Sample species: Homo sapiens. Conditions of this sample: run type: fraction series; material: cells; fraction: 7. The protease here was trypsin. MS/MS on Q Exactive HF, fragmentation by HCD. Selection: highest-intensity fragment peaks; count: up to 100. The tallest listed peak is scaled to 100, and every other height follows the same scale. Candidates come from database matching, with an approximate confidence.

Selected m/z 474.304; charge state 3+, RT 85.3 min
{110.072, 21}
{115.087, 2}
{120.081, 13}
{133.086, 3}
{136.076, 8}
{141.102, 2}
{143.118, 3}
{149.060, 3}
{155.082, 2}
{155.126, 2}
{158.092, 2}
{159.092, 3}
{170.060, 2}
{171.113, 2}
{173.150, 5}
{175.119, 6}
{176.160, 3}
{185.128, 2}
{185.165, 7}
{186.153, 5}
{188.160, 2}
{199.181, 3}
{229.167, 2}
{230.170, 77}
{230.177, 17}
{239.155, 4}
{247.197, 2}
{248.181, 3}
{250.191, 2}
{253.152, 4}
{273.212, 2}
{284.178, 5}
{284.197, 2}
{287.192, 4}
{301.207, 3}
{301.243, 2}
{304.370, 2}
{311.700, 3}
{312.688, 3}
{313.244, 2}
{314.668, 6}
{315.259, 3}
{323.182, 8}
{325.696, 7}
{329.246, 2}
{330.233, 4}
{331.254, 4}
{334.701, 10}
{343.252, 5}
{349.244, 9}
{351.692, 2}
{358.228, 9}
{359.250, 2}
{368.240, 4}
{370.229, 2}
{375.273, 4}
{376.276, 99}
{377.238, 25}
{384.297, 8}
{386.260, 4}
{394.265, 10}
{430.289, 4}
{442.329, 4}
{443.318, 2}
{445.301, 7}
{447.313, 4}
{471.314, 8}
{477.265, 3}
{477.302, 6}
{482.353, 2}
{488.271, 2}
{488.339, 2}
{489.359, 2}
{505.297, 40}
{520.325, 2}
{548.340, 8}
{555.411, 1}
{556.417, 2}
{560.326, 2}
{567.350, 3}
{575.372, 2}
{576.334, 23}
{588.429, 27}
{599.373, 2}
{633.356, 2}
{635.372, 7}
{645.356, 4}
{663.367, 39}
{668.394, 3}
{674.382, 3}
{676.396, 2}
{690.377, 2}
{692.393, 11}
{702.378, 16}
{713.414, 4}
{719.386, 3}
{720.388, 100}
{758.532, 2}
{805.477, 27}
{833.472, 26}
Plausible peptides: {"[TMT6plex]-FQASGLIVK[TMT6plex]": 0.99}
Modified residues: a TMT 6/10/11-plex tag on the N-terminus and a TMT 6/10/11-plex tag on K9; Calculated monoisotopic mass: 1419.8855 Da; Observed mass: 1419.890 Da; Stretches of unproven order: I7-V8
Peak annotations:
ion	m/z
immonium F	120.081
int GL-CO	143.118
int GL	171.113
intact tag	230.170
int GLI	284.197
a1	349.244
y1-NH3	359.250
y1	376.276
b1	377.238
a2	477.302
b2-NH3	488.271
b2	505.297
a3	548.340
b3	576.334
y3	588.429
a4	635.372
b4-H2O	645.356
b4	663.367
a5	692.393
b5-H2O	702.378
b5	720.388
y5	758.532
a6	805.477
b6	833.472